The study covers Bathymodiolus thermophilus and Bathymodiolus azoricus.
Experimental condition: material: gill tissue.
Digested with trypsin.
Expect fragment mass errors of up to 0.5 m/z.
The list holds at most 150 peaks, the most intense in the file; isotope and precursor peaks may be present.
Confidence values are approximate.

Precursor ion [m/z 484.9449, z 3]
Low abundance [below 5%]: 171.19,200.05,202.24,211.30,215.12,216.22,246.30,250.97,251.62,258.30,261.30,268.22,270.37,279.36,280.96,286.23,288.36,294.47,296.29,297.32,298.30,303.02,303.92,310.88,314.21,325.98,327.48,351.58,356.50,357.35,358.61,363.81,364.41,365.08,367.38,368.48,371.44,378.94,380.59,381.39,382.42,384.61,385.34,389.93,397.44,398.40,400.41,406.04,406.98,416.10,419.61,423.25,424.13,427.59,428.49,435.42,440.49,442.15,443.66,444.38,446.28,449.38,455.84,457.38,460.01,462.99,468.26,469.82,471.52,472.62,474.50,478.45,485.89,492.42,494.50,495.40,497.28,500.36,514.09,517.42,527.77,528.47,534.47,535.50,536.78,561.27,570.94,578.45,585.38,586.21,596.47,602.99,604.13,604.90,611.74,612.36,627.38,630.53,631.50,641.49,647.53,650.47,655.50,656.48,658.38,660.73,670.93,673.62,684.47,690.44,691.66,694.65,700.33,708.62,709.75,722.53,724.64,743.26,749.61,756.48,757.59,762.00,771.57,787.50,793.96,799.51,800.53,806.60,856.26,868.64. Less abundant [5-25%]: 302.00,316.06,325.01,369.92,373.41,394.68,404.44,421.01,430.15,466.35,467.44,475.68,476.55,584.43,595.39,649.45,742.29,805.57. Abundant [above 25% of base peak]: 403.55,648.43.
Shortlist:
1) AQHPTIPITLFSK (99%)
Mods: none; Formula: C68H109N17O18; Theoretical neutral mass: 1451.8136 Da; Precursor error: -0.5 ppm; Share of listed intensity explained: 42%; Bonds covered: 6 of 12; Precursor neutral mass: 1451.813 Da
Interpreted peaks: 373.41 b7²⁺, 381.39 y3, 394.68 y7-H2O²⁺ or y7-NH3²⁺, 403.55 y7²⁺, 430.15 b8²⁺, 460.01 y8²⁺, 494.50 y4, 495.40 y4+i, 595.39 y5, 596.47 y5+i, 648.43 b6, 649.45 b6+i, 708.62 y6, 805.57 y7, 806.60 y7+i